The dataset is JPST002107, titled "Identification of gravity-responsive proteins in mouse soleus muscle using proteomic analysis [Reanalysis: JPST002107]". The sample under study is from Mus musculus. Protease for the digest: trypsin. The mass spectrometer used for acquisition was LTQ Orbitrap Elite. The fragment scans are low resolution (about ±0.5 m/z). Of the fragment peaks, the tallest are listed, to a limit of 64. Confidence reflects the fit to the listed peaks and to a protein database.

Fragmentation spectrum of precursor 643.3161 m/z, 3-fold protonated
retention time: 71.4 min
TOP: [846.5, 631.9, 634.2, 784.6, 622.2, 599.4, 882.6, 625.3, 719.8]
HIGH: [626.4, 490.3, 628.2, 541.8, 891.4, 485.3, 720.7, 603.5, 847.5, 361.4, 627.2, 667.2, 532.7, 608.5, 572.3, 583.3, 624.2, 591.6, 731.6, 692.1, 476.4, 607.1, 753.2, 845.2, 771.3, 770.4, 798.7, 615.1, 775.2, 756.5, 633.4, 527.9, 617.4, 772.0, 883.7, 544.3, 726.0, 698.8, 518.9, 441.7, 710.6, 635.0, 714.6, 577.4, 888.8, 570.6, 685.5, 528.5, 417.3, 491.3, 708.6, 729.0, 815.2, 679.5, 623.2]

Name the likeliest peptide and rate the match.
M(ox)KNAYEESLDQLETLK, very strong

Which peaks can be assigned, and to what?
y(3) at 361.4; b(8)++ at 485.3; y(4) at 490.3; y(4) isotope at 491.3; b(9)++ at 541.8; b(10)++ at 599.4; y(5) at 603.5; b(12)++ at 719.8; y(6) at 731.6; b(13)++ at 784.6; y(7) at 846.5; y(7) isotope at 847.5; b(15)++ or y(15)++ at 891.4

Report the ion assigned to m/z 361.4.
Identity of m/z 361.4: y(3) - the last 3 residues (TLK), charge 1+.

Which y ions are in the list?
y3, y4, y5, y6 and y7.

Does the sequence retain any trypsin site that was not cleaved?
1, located after K2.